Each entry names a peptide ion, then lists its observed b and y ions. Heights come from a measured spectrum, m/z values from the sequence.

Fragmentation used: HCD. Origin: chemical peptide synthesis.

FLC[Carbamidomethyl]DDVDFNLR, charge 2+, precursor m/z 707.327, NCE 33
175.119   13 (y_1); 261.160   24 (b_2)
288.203   6 (y_2); 402.246   11 (y_3)
421.190   8 (b_3); 536.217   2 (b_4)
549.314   54 (y_4); 577.251   8 (y_9 2+)
633.793   1 (y_10 2+); 651.244   2 (b_5)
664.341   57 (y_5); 763.410   38 (y_6)
878.437   45 (y_7); 993.464   59 (y_8)
1153.494   100 (y_9); 1266.578   5 (y_10)

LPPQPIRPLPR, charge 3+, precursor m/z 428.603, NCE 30
175.119   2 (y_1); 211.144   4 (b_2)
272.172   1 (y_2); 319.708   1 (y_5 2+)
424.777   8 (y_7 2+); 450.277   1 (b_8 2+)
482.309   2 (y_4); 488.806   3 (y_8 2+)
537.333   100 (y_9 2+); 585.859   16 (y_10 2+)
802.493   1 (b_7); 848.547   1 (y_7)
899.546   1 (b_8)

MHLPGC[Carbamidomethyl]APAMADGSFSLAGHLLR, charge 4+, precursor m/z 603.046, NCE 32
175.119   21 (y_1); 268.636   3 (b_5 2+)
269.107   44 (b_2); 269.677   4 (y_4 2+)
288.203   16 (y_2); 298.187   5 (y_5 2+)
333.706   10 (y_6 2+); 348.651   15 (b_6 2+)
382.191   100 (b_3); 384.170   22 (b_7 2+)
390.248   7 (y_7 2+); 401.287   21 (y_3)
432.696   26 (b_8 2+); 433.764   12 (y_8 2+)
468.215   15 (b_9 2+); 479.243   1 (b_4)
507.298   16 (y_9 2+); 533.735   4 (b_10 2+)
536.265   17 (b_5); 538.346   19 (y_4)
548.284   51 (y_16 3+); 550.814   10 (y_10 2+)
569.254   1 (b_11 2+); 571.963   1 (y_17 3+)
579.325   40 (y_11 2+); 595.367   79 (y_5)
636.838   43 (y_12 2+); 666.405   99 (y_6)
670.299   2 (b_20 3+); 672.357   65 (y_13 2+)
676.664   1 (y_20 3+); 696.296   40 (b_6)
737.877   54 (y_14 2+); 767.333   84 (b_7)
773.396   28 (y_15 2+); 779.489   36 (y_7)
821.922   59 (y_16 2+); 857.441   2 (y_17 2+)
866.521   65 (y_8); 872.386   1 (b_17 2+)
935.423   31 (b_9); 936.416   14 (b_19 2+)
1013.589   30 (y_9); 1066.463   3 (b_10)
1100.621   10 (y_10); 1157.643   22 (y_11)
1272.670   20 (y_12); 1343.707   16 (y_13)
1474.747   4 (y_14); 1545.784   1 (y_15)

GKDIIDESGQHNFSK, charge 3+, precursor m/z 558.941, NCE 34
147.113   41 (y_1); 186.124   100 (b_2)
234.145   41 (y_2); 301.151   81 (b_3)
316.661   15 (y_5 2+); 381.213   19 (y_3)
409.201   14 (y_7 2+); 414.235   41 (b_4)
452.717   42 (y_8 2+); 458.225   5 (b_9 2+)
495.256   44 (y_4); 517.239   31 (y_9 2+)
527.319   10 (b_5); 574.752   67 (y_10 2+)
590.783   5 (b_11 2+); 631.294   90 (y_11 2+)
632.315   61 (y_5); 642.346   13 (b_6)
647.805   13 (b_12 2+); 687.836   24 (y_12 2+)
721.339   5 (b_13 2+); 745.350   54 (y_13 2+)
760.374   8 (y_6); 771.388   7 (b_7)
817.395   37 (y_7); 858.420   5 (b_8)
904.427   48 (y_8); 1033.470   24 (y_9)
1148.497   59 (y_10); 1261.581   19 (y_11)

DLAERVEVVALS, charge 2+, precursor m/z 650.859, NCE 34
106.050   4 (y_1); 219.134   25 (y_2)
229.118   11 (b_2); 290.171   2 (y_3)
300.155   2 (b_3); 389.239   1 (y_4)
407.209   10 (b_7 2+); 429.198   1 (b_4)
456.743   21 (b_8 2+); 506.277   7 (b_9 2+)
541.796   2 (b_10 2+); 585.299   8 (b_5)
684.367   8 (b_6); 813.410   39 (b_7)
912.479   89 (b_8); 1001.563   2 (y_9)
1011.547   56 (b_9); 1072.600   3 (y_10)
1082.584   100 (b_10); 1195.668   1 (b_11)

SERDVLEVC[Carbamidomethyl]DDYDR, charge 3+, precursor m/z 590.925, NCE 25
175.119   8 (y_1); 217.082   2 (b_2)
290.146   4 (y_2); 294.143   2 (b_5 2+)
350.685   5 (b_6 2+); 415.206   25 (b_7 2+)
422.151   39 (y_6 2+); 453.209   14 (y_3)
464.740   11 (b_8 2+); 471.685   18 (y_7 2+)
488.210   4 (b_4); 536.206   1 (y_8 2+)
544.756   2 (b_9 2+); 568.236   21 (y_4)
587.278   29 (b_5); 683.263   66 (y_5)
700.362   36 (b_6); 777.846   2 (y_12 2+)
829.405   98 (b_7); 843.294   100 (y_6)
928.473   37 (b_8); 942.362   30 (y_7)
1071.405   8 (y_8)

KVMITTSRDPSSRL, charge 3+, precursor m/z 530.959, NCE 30
132.102   1 (y_1); 228.171   6 (b_2)
280.164   1 (y_5 2+); 359.211   2 (b_3)
375.235   1 (y_3); 459.244   1 (y_8 2+)
462.267   1 (y_4); 472.295   1 (b_4)
509.767   4 (y_9 2+); 516.779   6 (b_9 2+)
559.320   29 (y_5); 560.291   20 (y_10 2+)
573.343   1 (b_5); 608.821   1 (b_11 2+)
616.833   22 (y_11 2+); 652.337   1 (b_12 2+)
674.347   3 (y_6); 682.354   100 (y_12 2+)
731.888   52 (y_13 2+)

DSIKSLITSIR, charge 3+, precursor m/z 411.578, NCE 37
175.119   37 (y_1); 203.066   5 (b_2)
238.645   1 (y_4 2+); 288.203   13 (y_2)
316.150   3 (b_3); 375.235   44 (y_3)
444.245   5 (b_4); 476.283   100 (y_4)
531.277   15 (b_5); 589.367   9 (y_5)
644.361   9 (b_6); 702.451   2 (y_6)
789.483   7 (y_7); 917.578   1 (y_8)

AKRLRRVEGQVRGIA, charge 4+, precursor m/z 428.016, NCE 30
200.139   10 (b_2); 203.139   9 (y_2)
261.180   31 (b_6 3+); 294.203   15 (b_7 3+)
337.217   99 (b_8 3+); 356.225   46 (b_9 3+)
398.911   85 (b_10 3+); 414.246   26 (y_11 3+)
416.262   44 (y_4); 431.934   22 (b_11 3+)
451.941   20 (y_12 3+); 483.967   36 (b_12 3+)
502.974   100 (b_13 3+); 503.974   33 (y_13 3+)
515.330   64 (y_5); 533.833   41 (b_9 2+)
540.669   52 (b_14 3+); 542.815   26 (y_10 2+)
546.673   20 (y_14 3+); 597.863   18 (b_10 2+)
643.389   14 (y_6); 647.397   12 (b_11 2+)
700.410   48 (y_7)

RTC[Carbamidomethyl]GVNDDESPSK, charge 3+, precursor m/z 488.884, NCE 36
147.113   10 (y_1); 166.102   1 (y_3 2+)
209.597   10 (b_3 2+); 234.145   15 (y_2)
238.108   2 (b_4 2+); 258.156   5 (b_2)
287.642   1 (b_5 2+); 331.198   56 (y_3)
402.177   2 (b_7 2+); 418.187   13 (b_3)
418.230   22 (y_4); 475.208   100 (b_4)
547.272   24 (y_5); 574.277   32 (b_5)
662.299   15 (y_6); 688.320   7 (b_6)
777.326   14 (y_7); 803.346   3 (b_7)
891.369   14 (y_8); 918.373   3 (b_8)